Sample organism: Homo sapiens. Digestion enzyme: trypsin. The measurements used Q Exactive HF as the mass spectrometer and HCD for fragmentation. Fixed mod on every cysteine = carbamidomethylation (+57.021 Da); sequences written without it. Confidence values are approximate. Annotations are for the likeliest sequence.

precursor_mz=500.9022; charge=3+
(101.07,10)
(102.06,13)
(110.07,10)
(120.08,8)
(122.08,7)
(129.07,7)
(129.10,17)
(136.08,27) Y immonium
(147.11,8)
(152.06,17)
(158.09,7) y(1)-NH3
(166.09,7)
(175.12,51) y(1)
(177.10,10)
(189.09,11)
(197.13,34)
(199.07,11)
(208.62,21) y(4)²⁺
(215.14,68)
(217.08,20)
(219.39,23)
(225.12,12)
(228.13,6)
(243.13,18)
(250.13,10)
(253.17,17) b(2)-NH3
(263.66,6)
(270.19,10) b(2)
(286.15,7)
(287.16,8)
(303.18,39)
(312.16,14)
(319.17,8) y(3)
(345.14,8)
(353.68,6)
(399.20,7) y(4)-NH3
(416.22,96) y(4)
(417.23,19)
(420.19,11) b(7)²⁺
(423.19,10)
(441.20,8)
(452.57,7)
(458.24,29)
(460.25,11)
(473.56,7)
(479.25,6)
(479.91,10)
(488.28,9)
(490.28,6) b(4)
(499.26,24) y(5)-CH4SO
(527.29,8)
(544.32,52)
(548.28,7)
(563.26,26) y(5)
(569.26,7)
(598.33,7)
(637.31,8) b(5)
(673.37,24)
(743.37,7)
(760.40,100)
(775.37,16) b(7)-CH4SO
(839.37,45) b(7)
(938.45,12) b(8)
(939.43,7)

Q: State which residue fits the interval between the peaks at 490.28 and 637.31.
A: Taking the difference yields 147.03, in agreement with methionine (M) with oxidation, residue mass 147.04.

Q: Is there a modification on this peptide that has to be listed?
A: Yes - oxidation on M5 and oxidation on M9.

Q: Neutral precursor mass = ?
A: Taking the proton mass 1.00728 off the m/z and then multiplying by 3 gives 1499.685 Da.

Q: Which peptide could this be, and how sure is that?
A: LRYGM[Oxidation]SDVM[Oxidation]PSGR (0.99)

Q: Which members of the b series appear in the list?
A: b2, b4, b5, b7 and b8.

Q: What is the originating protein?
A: Pumilio homolog 1 (PUM1, Q14671), residues 817 to 829.

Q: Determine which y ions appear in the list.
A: y1, y3, y4 and y5.

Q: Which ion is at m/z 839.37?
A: The signal at m/z 839.37 corresponds to b(7), namely the first 7 residues (LRYGMSD), charge 1+.